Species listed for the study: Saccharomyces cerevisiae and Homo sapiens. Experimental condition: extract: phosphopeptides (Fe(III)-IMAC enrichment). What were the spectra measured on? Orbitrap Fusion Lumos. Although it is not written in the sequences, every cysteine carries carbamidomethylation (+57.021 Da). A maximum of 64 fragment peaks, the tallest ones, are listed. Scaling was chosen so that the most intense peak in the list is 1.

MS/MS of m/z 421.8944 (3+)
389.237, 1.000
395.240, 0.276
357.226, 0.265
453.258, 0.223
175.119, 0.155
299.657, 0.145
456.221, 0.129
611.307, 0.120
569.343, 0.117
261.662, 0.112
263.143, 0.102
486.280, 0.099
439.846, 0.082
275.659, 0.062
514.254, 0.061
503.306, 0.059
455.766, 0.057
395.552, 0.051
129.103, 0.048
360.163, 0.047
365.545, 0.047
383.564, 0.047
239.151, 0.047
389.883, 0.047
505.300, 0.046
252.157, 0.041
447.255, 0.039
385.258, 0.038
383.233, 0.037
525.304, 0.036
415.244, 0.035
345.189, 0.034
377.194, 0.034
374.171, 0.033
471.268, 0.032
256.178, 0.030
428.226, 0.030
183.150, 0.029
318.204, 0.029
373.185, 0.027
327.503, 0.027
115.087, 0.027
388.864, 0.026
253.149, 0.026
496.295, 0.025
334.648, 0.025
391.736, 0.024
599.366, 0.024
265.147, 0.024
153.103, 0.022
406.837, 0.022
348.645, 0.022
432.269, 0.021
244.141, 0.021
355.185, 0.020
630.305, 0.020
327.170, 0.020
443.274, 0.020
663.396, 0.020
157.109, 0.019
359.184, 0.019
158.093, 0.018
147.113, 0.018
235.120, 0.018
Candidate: VRQS(ph)PLATRR [confident]
Modified residues: phosphorylation on S4; Formula: C49H91N20O17P; Calculated monoisotopic mass: 1262.6609 Da; Measured neutral mass: 1262.661 Da
Fragment annotation: 157.109 is y1-H2O, 158.093 is y1-NH3, 175.119 is y1, 239.151 is b2-NH3, 252.157 is y4++, 256.178 is b2, 275.659 is b5-H3PO4++, 357.226 is y6++, 383.233 is int(PLAT), 389.237 is precursor-H3PO4+++, 391.736 is y7-H3PO4++, 415.244 is y3-NH3, 432.269 is y3, 453.258 is b4-H3PO4, 455.766 is y8-H3PO4++, 486.280 is y4-NH3, 496.295 is b9-H3PO4++, 503.306 is y4, 599.366 is y5-NH3, 663.396 is b6-H3PO4